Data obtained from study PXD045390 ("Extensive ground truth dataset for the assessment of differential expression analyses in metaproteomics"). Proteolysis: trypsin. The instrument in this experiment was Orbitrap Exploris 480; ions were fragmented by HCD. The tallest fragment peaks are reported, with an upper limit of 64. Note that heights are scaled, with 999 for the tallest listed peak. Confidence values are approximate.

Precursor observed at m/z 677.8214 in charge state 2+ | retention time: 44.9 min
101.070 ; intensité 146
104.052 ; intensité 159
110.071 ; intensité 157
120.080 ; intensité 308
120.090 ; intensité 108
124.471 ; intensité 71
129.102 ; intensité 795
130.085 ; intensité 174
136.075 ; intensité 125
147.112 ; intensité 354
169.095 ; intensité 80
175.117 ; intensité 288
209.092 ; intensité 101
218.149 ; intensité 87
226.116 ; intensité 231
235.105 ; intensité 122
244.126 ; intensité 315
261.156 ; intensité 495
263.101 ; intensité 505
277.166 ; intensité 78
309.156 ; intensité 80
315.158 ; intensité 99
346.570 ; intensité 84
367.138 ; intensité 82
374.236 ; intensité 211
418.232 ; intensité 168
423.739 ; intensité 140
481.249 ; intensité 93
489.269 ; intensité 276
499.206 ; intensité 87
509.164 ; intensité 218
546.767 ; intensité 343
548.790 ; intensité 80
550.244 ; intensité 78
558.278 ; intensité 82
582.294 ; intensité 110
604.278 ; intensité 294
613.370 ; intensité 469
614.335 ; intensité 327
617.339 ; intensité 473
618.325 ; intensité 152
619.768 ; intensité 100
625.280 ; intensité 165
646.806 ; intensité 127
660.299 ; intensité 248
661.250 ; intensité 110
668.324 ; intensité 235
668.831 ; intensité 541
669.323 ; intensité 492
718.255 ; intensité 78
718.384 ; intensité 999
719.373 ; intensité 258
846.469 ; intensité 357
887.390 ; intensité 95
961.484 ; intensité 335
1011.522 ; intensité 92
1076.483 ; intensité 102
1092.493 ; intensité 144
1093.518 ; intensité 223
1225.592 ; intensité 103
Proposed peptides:
- FDMDKTQAAATR - firm, 99%
Mods: none | Precursor mass error: -4.8 ppm | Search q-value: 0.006 | Measured neutral mass: 1353.628 Da | Residues the ladder does not order: A9-T11
Peak annotations: 175.117 y1, 418.232 y4, 489.269 y5, 617.339 y6, 718.384 y7, 846.469 y8, 423.739 y8(2+), 961.484 y9, 481.249 y9(2+), 546.767 y10(2+), 604.278 y11(2+), 263.101 b2, 509.164 b4, 235.105 a2, 668.831 precursor-H2O(2+), 669.323 precursor-NH3(2+), 226.116 int. AAT-H2O, 244.126 int. AAT, 101.070 imm(Q), 104.052 imm(M), 120.080 imm(F)